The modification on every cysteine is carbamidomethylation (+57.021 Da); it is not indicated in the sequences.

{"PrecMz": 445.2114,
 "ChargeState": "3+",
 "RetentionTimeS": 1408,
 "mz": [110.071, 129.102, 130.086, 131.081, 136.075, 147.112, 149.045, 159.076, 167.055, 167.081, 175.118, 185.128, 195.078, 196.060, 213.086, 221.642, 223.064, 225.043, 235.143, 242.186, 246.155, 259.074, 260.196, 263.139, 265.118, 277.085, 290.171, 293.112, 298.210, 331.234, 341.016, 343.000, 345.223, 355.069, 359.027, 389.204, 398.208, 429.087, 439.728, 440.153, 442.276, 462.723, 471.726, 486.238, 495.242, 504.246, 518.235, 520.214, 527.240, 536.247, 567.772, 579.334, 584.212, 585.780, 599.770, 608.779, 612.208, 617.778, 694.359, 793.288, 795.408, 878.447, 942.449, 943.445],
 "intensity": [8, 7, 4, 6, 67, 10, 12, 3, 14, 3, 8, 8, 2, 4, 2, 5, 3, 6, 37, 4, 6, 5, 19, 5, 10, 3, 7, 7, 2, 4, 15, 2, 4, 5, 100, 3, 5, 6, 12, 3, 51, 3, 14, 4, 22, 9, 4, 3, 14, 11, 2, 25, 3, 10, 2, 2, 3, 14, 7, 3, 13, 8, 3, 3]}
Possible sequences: {"VYEM[Oxidation]TDHPVAR": "firm, 99%"}
Molecular formula: C57H88N16O19S
Theoretical neutral mass: 1332.6132 Da
Precursor mass error: -0.6 ppm
Share of listed intensity explained: 57%
Cleavages seen: 10 of 10
Source protein: Manganese (Mn) catalase (BATR1942_04810, A0ABM5LVJ7)
Observed mass: 1332.612 Da
Stretches of unproven order: none
What each peak is:
- 110.071: immonium H
- 136.075: immonium Y
- 175.118: y1+
- 221.642: y4++
- 235.143: a2+
- 246.155: y2+
- 259.074: internal-EM[Oxidation]-H2O
- 263.139: b2+
- 265.118: internal-YE-CO
- 277.085: internal-EM[Oxidation]
- 290.171: y5++
- 293.112: internal-YE
- 345.223: y3+
- 389.204: y7-H2O++
- 398.208: y7++
- 439.728: y8-CH4SO++
- 442.276: y4+
- 462.723: y8-H2O++
- 471.726: y8++
- 504.246: y9-CH4SO++
- 527.240: y9-H2O++
- 536.247: y9++
- 579.334: y5+
- 585.780: y10-CH4SO++
- 608.779: y10-H2O++
- 617.778: y10++
- 694.359: y6+
- 795.408: y7+
- 878.447: y8-CH4SO+
- 942.449: y8+
- 943.445: y8+ 13C

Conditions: Sample: Bacillus atrophaeus ATCC 9372. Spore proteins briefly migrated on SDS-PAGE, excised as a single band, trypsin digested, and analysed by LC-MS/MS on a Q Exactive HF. Recorded for this sample: strain: ATCC 9372; material: spores; extract: SDS-PAGE single band, trypsin digest. Proteolysis was carried out with trypsin. Instrument used: Q Exactive HF.